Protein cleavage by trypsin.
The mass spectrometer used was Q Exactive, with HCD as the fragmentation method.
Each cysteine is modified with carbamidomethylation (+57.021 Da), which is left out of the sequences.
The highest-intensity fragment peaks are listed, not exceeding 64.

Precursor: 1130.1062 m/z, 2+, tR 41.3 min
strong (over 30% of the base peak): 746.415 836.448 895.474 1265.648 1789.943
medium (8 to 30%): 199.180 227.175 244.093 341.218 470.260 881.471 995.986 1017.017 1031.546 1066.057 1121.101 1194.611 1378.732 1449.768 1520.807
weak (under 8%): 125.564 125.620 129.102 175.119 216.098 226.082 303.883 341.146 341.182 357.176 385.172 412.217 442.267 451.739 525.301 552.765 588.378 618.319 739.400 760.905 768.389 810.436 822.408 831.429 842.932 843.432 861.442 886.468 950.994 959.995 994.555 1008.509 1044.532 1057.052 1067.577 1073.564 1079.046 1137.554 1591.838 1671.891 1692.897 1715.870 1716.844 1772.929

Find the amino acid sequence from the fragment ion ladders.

Given a precursor m/z of 1130.1062 and a charge of 2+, the neutral mass equals 2258.198 Da.

y series, read from the C-terminus, starting from water plus a proton (19.018):
y? 618.319: +599.301 = an unresolved gap
y? 746.415: +128.096 = K
y? 861.442: +115.027 = D
y? 1031.546: +170.104 = a gap that could be A + V, or G + L/I
y? 1194.611: +163.065 = Y
y? 1265.648: +71.037 = A
y? 1378.732: +113.084 = L/I
y? 1449.768: +71.036 = A
y? 1520.807: +71.039 = A
y? 1591.838: +71.031 = A
y? 1692.897: +101.059 = T
y? 1789.943: +97.046 = P
Taking the last y ion from MH+ leaves 469.26 = an unresolved gap

The b ions, taken from the N-terminus, build up from a proton (1.007):
b2 227.175: +226.168 = perhaps L/I + L/I
b3 341.218: +114.043 = N
b4 470.260: +129.042 = E
b? 739.400: +269.140 = an unresolved gap
b? 810.436: +71.036 = A
b? 881.471: +71.035 = A
b? 994.555: +113.084 = L/I

Reading, N- to C-terminus: <226.168>NEPTAAALAY<170.104>DK<599.301> (unresolved stretches are given as masses). L = Leu or Ile.

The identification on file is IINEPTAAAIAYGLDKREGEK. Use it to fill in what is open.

226.168: II, 226.168 by calculation
170.104: GL, 170.106 by calculation
599.301: REGEK, 599.303 by calculation
Whole peptide: calculated 2258.191 Da, measured 2258.198.

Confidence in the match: very high, 99%
Fragment annotation: y17^2 895.474, y17 1789.943, y6 746.415, y11 1265.648, y13 1449.768, y19^2 1017.017, y14 1520.807, y12 1378.732, b3 341.218, y10 1194.611, y9 1031.546, precursor-H2O^2 1121.101, internal-NE 244.093, b4 470.260, a2 199.180, b2 227.175, b9 881.471, y18^2 959.995, y5 618.319, y15 1591.838, y16 1692.897, internal-INE 357.176, b8 810.436, y20^2 1073.564, internal-PTAAA 412.217, internal-PTAAAI 525.301, y7 861.442, y17-H2O^2 886.468, y18-H2O^2 950.994, internal-PTAA 341.182, b20^2 1057.052, b7 739.400, a4 442.267, internal-NE-H2O 226.082, b10 994.555, internal-NE-CO 216.098, internal-NEP 341.146, y7-H2O 843.432, y19-NH3^2 1008.509, y1-H2O 129.102, y17-NH3 1772.929, y14^2 760.905